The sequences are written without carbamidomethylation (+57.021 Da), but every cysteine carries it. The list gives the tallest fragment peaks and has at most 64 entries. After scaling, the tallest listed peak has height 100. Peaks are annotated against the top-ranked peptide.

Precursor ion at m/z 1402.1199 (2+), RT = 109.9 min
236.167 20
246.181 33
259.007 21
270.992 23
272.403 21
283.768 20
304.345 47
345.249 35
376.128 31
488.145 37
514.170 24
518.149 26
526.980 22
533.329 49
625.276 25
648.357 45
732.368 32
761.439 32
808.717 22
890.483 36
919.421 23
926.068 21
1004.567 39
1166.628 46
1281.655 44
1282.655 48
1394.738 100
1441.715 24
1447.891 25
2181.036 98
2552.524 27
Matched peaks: 246.18 y2 +VK | 345.25 y3 +V | 533.33 y5 +ST | 648.36 y6 +D | 761.44 y7 +I | 890.48 y8 +E | 1166.63 y10 +YL | 1281.66 y11 +D | 1394.74 y12 +L | 2181.04 y18 | 376.13 b4 | 518.15 b5-H2O | 488.15 internal PDCD | 1282.66 y11 13C
ID: SGACCSPDCDWLLDYLEIDSTVVK
Posterior probability: 90%
Alternatives: nothing close
Modified residues: only the fixed ones; Calculated mass: 2802.2187 Da; Share of listed intensity explained: 60%

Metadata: The protein sample was treated with trypsin for digestion. MS/MS acquired on Q Exactive.